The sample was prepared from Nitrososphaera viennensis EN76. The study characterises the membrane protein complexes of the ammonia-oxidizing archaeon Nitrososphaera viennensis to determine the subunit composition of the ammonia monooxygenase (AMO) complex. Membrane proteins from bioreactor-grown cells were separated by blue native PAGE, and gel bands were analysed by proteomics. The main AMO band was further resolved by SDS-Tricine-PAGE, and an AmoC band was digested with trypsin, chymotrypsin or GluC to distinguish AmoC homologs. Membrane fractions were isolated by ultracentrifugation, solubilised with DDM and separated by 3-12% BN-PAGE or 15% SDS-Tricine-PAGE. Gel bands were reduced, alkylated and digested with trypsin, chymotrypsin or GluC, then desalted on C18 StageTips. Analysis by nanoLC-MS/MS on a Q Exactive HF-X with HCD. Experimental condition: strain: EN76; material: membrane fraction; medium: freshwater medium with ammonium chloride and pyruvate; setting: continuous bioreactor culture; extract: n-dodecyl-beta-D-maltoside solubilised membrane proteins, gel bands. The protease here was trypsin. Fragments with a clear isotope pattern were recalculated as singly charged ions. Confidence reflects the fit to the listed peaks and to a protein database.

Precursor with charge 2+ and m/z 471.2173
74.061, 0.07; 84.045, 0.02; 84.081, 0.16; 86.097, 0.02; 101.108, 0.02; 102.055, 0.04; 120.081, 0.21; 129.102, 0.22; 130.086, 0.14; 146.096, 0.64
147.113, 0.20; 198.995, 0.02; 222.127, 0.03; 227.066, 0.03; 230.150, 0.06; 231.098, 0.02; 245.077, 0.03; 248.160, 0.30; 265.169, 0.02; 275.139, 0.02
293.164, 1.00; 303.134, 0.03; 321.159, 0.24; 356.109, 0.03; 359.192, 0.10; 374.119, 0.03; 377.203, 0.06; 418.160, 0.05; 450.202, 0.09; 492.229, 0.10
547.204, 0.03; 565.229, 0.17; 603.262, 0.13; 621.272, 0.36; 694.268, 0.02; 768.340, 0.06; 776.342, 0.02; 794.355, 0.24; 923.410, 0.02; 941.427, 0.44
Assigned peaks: 147.113 [y1 +K]; 248.160 [y2 +T]; 377.203 [y3 +E]; 492.229 [y4 +D]; 621.272 [y5 +E]; 768.340 [y6 +F]; 321.159 [b2 +[Delta:H(2)C(2)]-FF]; 450.202 [b3 +E]; 565.229 [b4 +D]; 694.268 [b5 +E]; 129.102 [y1-H2O]; 130.086 [y1-NH3]; 230.150 [y2-H2O]; 359.192 [y3-H2O]; 603.262 [y5-H2O]; 146.096 [a1]; 293.164 [a2]; 941.427 [precursor]; 227.066 [internal-ED-H2O]; 231.098 [internal-ET]; 245.077 [internal-ED]; 356.109 [internal-EDE-H2O]; 374.119 [internal-EDE]; 74.061 [imm. T]; 84.045 [imm. E-H2O]; 84.081 [imm. K-NH3]; 101.108 [imm. K]; 102.055 [imm. E]; 120.081 [imm. F]
Top hit: [Delta:H(2)C(2)]-FFEDETK (0.80)
Observed mass: 940.420 Da